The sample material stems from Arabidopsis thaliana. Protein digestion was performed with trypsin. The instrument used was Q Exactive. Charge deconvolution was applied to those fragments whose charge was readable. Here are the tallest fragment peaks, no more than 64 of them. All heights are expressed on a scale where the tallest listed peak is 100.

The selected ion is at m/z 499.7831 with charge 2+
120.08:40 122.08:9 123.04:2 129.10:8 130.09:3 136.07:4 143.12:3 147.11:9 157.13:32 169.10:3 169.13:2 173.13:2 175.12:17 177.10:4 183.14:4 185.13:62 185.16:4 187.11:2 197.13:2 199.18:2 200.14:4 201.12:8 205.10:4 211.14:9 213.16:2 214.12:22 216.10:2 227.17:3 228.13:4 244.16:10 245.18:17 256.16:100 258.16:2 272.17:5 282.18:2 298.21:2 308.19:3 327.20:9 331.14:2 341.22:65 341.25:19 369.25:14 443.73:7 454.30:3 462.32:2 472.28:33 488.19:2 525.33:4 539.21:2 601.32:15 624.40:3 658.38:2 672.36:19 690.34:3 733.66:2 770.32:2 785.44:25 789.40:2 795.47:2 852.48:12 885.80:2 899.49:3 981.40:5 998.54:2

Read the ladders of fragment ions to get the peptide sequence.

The neutral mass is 997.552 Da for the 2+ precursor at m/z 499.7831.

With water plus a proton (19.018) as the starting point, the y ladder from the C-terminus reads:
y1 175.12: +156.10 = R
y? 472.28: +297.16 = a gap, left open
y? 601.32: +129.04 = E
y? 672.36: +71.04 = A
y? 785.44: +113.08 = L/I
y? 899.49: +114.05 = N
Remaining mass between the last y ion and MH+: 99.07 = V

b ladder as read from the N-terminus, with a proton (1.007) as the base:
b2 214.12: +213.11 = a gap that may be G + R, or N + V (this step gives no order)
b3 327.20: +113.08 = L/I

Combined: VNLAE[297.16 Da]R. These steps give only the mass of each gap. L stands for leucine or isoleucine, which have the same mass.

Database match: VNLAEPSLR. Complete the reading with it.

PSL weighs 297.169, for the gap of 297.16.
Calculated mass 997.556 Da; observed 997.552 Da.

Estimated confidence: 99%
Peaks accounted for: y1 (175.12), b2 (214.12), y4-NH3++ (228.13), b3 (327.20), y4 (472.28), y5 (601.32), y6 (672.36), y7 (785.44), y8 (899.49)